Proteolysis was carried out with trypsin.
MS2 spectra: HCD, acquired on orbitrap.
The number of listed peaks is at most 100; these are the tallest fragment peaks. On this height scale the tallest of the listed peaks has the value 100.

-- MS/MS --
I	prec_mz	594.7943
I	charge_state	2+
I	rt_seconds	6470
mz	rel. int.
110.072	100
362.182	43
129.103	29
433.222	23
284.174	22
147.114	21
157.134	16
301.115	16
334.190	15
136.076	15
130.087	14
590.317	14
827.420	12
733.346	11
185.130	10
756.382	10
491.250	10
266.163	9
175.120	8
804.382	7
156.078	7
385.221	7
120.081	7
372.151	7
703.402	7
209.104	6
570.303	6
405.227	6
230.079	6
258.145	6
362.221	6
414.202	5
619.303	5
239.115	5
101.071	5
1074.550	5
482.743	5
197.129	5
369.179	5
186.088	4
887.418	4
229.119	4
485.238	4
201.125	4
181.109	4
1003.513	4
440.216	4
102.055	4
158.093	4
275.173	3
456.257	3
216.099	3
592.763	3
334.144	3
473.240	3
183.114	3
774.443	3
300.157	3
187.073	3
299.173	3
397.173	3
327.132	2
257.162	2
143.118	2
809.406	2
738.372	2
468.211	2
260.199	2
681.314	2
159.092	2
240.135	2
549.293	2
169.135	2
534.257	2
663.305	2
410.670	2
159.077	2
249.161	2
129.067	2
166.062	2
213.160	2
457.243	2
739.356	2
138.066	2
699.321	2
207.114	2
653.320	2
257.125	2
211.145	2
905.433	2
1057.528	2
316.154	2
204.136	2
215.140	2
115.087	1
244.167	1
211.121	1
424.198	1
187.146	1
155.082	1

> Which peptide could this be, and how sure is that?
[Gln->pyro-Glu]-QLHAWNATHK (0.90)

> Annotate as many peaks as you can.
101.071 is imm(Q), 110.072 is imm(H), 129.103 is y1-H2O, 130.087 is y1-NH3, 147.114 is y1, 158.093 is int(NA-CO), 159.092 is imm(W), 181.109 is int(HA-CO), 186.088 is int(NA), 197.129 is a2, 207.114 is b2-H2O, 209.104 is int(HA), 211.121 is int(TH-CO), 239.115 is int(TH), 266.163 is y2-H2O, 284.174 is y2, 334.190 is a3, 362.182 is b3, 385.221 is y3, 405.227 is a4, 424.198 is int(NATH), 433.222 is b4, 456.257 is y4, 482.743 is y8++, 570.303 is y5, 619.303 is b5, 733.346 is b6, 738.372 is y6-H2O, 739.356 is y6-NH3, 756.382 is y6, 804.382 is b7, 809.406 is y7-H2O, 827.420 is y7, 887.418 is b8-H2O, 905.433 is b8

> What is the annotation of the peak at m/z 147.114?
Identity of m/z 147.114: y1 - the last residue (K), charge 1+.

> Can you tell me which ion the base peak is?
m/z 110.072 is labelled imm(H), which refers to the immonium ion of histidine.